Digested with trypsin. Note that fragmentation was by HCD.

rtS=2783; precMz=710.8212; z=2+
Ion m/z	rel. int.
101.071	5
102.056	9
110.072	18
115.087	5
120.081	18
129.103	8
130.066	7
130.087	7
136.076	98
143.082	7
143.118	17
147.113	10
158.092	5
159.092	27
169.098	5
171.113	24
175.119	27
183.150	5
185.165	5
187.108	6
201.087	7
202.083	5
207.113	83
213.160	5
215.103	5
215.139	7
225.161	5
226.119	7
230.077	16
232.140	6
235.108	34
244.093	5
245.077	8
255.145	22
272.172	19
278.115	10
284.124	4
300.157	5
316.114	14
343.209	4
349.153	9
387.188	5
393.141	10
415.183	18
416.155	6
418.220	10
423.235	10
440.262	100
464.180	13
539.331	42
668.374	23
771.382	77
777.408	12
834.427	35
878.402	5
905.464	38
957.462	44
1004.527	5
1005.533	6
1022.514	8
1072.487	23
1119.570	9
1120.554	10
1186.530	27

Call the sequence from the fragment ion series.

The 2+ precursor at m/z 710.8212 corresponds to a neutral mass of 1419.628 Da.

y series, read from the C-terminus, beginning at water plus a proton (19.018):
y1 175.119: +156.101 = R
y2 272.172: +97.053 = P
y3 343.209: +71.037 = A
y4 440.262: +97.053 = P
y5 539.331: +99.069 = V
y6 668.374: +129.043 = E
y7 771.382: +103.008 = C
y8 957.462: +186.080 = W
y9 1072.487: +115.025 = D
y10 1186.530: +114.043 = N
Last y ion to whole peptide (MH+): 234.11 = a gap, perhaps A + Y, or F + S, or H + P

b ions, from the N-terminus, starting at a proton (1.007):
b2 235.108: +234.101 = a gap, perhaps A + Y, or F + S, or H + P
b3 349.153: +114.045 = N
b4 464.180: +115.027 = D

That gives [234.101 Da]NDWCEVPAPR; these steps do not settle the rest.

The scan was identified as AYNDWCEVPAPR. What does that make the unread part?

- AY: calculated 234.100, observed 234.101
Total: 1419.624 Da calculated, 1419.628 Da from the precursor.

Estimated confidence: 99%
Peak assignments:
175.119  y(1)
272.172  y(2)
343.209  y(3)
440.262  y(4)
539.331  y(5)
668.374  y(6)
771.382  y(7)
957.462  y(8)
1072.487  y(9)
1186.530  y(10)
235.108  b(2)
349.153  b(3)
464.180  b(4)
158.092  y(1)-NH3
255.145  y(2)-NH3
423.235  y(4)-NH3
207.113  a(2)
169.098  internal PA
202.083  internal ND-CO
230.077  internal ND
278.115  internal YN
393.141  internal YND
416.155  internal NDW
102.056  imm E
136.076  imm Y
159.092  imm W